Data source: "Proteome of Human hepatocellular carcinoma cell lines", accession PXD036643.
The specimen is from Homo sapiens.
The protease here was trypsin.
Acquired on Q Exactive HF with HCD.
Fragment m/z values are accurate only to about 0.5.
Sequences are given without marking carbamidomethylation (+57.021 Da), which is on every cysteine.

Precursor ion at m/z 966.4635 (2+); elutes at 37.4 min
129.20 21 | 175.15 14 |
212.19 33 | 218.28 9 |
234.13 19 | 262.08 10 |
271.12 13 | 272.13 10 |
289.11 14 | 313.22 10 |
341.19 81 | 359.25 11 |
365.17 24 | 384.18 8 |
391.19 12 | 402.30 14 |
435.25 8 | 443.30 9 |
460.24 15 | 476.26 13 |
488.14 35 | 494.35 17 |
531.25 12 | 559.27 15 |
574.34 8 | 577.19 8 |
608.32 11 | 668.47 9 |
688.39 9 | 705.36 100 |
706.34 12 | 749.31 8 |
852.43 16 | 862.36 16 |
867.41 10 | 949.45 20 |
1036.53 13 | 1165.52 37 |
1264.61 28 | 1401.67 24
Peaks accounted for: 1165.52 is y9; 1264.61 is y10; 1401.67 is y11; 289.11 is b2; 175.15 is y1; 402.30 is b3; 271.12 is b2-H2O or y2-NH3; 1036.53 is y8; 531.25 is b4; 668.47 is b5; 574.34 is y9-H2O^2; 435.25 is y3; 749.31 is b6-H2O or b12^2; 384.18 is b3-H2O
Plausible peptides:
1. CKIEHVEQNTEEFLR (99%)
Formula: C82H130N24O28S; Calculated monoisotopic mass: 1930.9207 Da; Precursor error: -4.3 ppm; Intensity explained: 28%; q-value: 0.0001; Protein match: Protein mono-ADP-ribosyltransferase PARP4 (PARP4, Q9UKK3); Position in protein: 380-394; Species: Homo sapiens; Neutral mass: 1930.912 Da